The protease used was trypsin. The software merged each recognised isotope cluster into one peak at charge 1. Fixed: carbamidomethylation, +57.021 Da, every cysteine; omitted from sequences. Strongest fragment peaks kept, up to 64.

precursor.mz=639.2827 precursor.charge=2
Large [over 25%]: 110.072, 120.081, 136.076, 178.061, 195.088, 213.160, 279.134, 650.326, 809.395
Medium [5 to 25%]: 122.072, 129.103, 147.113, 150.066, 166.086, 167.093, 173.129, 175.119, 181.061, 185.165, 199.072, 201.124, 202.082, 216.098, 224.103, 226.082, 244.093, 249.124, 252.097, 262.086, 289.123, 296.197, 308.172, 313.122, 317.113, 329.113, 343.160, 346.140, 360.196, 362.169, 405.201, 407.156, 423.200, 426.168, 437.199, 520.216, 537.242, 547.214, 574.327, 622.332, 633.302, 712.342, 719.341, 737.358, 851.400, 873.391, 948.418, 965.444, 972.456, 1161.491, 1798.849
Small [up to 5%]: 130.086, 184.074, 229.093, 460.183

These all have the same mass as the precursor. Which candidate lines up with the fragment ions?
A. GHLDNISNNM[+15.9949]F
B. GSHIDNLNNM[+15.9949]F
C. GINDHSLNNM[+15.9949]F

Choice A, GHLDNISNNM[+15.9949]F. Looking at matched b and y ions, we get 10 for A, 5 for B and 6 for C.

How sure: confident, 99%
Peak identities: 110.072 = Imm-H; 120.081 = Imm-F; 166.086 = y1; 167.093 = a2; 195.088 = b2; 249.124 = y2-CH4SO; 308.172 = b3; 313.122 = y2; 343.160 = int LDN; 423.200 = b4; 520.216 = b5-NH3; 537.242 = b5; 622.332 = a6; 633.302 = b6-NH3; 650.326 = b6; 719.341 = b7-H2O; 737.358 = b7; 851.400 = b8; 948.418 = b9-NH3; 965.444 = b9